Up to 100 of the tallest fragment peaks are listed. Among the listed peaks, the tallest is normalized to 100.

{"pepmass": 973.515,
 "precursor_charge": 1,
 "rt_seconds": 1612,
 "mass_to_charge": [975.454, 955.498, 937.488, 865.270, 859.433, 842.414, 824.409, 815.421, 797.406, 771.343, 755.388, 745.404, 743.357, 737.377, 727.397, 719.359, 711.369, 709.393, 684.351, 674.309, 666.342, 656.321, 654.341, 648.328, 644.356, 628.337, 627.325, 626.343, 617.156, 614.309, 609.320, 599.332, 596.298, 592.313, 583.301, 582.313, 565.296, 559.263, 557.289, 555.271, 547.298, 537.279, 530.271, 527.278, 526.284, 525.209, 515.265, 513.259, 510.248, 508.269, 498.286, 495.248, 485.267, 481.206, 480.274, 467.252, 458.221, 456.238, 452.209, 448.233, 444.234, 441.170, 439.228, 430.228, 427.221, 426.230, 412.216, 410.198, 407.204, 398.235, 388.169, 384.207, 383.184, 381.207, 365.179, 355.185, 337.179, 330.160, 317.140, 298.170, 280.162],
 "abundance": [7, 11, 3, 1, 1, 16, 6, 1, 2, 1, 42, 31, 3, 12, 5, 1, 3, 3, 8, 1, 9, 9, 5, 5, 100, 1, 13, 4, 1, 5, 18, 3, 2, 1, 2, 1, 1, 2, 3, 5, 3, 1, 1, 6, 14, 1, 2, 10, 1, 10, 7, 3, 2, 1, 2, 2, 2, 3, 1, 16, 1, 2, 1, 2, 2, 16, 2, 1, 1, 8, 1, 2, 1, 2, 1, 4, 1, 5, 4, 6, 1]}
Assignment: EVTPVTGASL
Match probability: 99%
Mods: none; Calculated monoisotopic mass: 972.5128 Da; Matched intensity: 76%; Taxon: Homo sapiens; Neutral mass: 972.508 Da; Stretches of unproven order: E1-V2
Peak identities: 280.162 (int VTP-H2O); 298.170 (int VTP); 317.140 (int TGAS); 330.160 (b3); 426.230 (int PVTGA); 427.221 (b4); 430.228 (y5-H2O); 448.233 (y5); 498.286 (a5); 508.269 (b5-H2O); 513.259 (int PVTGAS); 526.284 (b5); 527.278 (b5 isotope); 547.298 (y6); 599.332 (a6); 609.320 (b6-H2O); 626.343 (y7-H2O); 627.325 (b6); 628.337 (b6 isotope); 644.356 (y7); 666.342 (b7-H2O); 684.351 (b7); 727.397 (y8-H2O); 737.377 (b8-H2O); 745.404 (y8); 755.388 (b8); 824.409 (b9-H2O); 842.414 (b9); 955.498 (p-H2O)

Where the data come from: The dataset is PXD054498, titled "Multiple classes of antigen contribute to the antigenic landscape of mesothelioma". Sample from Homo sapiens. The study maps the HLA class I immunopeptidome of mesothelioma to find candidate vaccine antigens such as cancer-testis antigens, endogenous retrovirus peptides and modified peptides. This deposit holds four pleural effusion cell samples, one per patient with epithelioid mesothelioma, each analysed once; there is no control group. Recorded for this sample: material: pleural effusion cells; clinical group: epithelioid malignant pleural mesothelioma; extract: HLA class I peptides (W6/32 immunoprecipitation). Keep in mind that nobody digested this sample with a protease before measuring it. The mass spectrometer used for acquisition was Bruker Daltonics timsTOF series.